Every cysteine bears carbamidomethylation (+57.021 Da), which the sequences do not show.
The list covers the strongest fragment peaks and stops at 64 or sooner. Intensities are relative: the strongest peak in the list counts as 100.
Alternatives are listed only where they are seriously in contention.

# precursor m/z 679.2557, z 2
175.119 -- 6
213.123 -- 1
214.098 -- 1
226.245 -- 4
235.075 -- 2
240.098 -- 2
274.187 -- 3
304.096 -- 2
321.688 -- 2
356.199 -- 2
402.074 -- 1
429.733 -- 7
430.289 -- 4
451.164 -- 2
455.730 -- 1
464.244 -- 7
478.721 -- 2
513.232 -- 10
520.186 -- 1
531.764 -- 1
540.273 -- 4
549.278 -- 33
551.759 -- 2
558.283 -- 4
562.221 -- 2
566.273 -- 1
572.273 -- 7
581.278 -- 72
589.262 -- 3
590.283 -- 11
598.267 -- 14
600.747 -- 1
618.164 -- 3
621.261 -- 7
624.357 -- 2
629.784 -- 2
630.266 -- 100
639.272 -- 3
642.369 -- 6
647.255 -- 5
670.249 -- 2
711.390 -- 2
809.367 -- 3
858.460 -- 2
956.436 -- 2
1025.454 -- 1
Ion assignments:
- y1, 175.119
- b2, 235.075
- y2, 274.187
- b3-H3PO4, 304.096
- y5++, 321.688
- y6-H3PO4++, 356.199
- b3, 402.074
- y7-H3PO4++, 429.733
- y3, 430.289
- b4-H3PO4, 451.164
- y7++, 478.721
- y8-H3PO4++, 513.232
- y8++, 562.221
- b5-H3PO4, 618.164
- y5-H2O, 624.357
- precursor-H3PO4++, 630.266
- y5, 642.369
- precursor-CH4SO++, 647.255
- precursor-H2O++, 670.249
- y6-H3PO4, 711.390
- y6, 809.367
- y7-H3PO4, 858.460
- y7, 956.436
- y8-H3PO4, 1025.454
Call: SM(+15.99)S(+79.97)FS(+79.97)PDRVR, 0.99
PTMs: oxidation on M2, phosphorylation on S3 and phosphorylation on S5 | Formula: C49H82N16O23P2S | Theoretical neutral mass: 1356.4935 Da

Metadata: The biological material was derived from Arabidopsis thaliana. The sample: strain: Col-0; genotype: wild type; material: shoot; treatment: abscisic acid (ABA); dose: 50 µM; time: 90 min; extract: phosphopeptide enrichment (HAMMOC). Proteins were digested with trypsin. Fragment spectra were generated by HCD and measured on Q Exactive.